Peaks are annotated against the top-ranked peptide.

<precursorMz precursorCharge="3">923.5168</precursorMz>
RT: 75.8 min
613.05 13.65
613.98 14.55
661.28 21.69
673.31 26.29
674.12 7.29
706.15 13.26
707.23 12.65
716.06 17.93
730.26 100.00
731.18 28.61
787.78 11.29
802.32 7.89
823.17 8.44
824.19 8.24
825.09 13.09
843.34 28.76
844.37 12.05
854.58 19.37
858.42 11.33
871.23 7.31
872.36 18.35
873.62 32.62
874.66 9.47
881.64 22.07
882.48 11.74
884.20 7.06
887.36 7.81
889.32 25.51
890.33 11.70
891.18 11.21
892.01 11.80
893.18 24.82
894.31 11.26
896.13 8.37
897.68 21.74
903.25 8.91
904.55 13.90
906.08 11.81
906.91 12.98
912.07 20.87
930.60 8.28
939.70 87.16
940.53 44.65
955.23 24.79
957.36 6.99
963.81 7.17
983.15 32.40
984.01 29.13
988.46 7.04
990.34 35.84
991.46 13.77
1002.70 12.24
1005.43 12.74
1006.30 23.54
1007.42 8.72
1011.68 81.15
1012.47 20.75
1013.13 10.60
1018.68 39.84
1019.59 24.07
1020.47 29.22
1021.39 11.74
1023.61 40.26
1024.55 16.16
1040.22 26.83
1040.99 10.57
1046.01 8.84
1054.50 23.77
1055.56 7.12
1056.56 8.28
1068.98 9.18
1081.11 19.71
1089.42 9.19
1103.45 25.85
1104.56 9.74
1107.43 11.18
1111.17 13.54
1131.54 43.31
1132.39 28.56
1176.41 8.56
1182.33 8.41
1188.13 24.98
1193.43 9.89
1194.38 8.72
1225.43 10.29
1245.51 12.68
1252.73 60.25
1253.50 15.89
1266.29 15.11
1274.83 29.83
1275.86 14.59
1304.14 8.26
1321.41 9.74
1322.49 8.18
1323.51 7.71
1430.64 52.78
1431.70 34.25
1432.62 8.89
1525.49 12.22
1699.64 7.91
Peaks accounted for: nothing assigned
Ranking: not identified
Precursor neutral mass: 2767.529 Da

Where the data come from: The digest was prepared with trypsin. Fragmentation used: CID. Expect fragment mass errors of up to 0.5 m/z.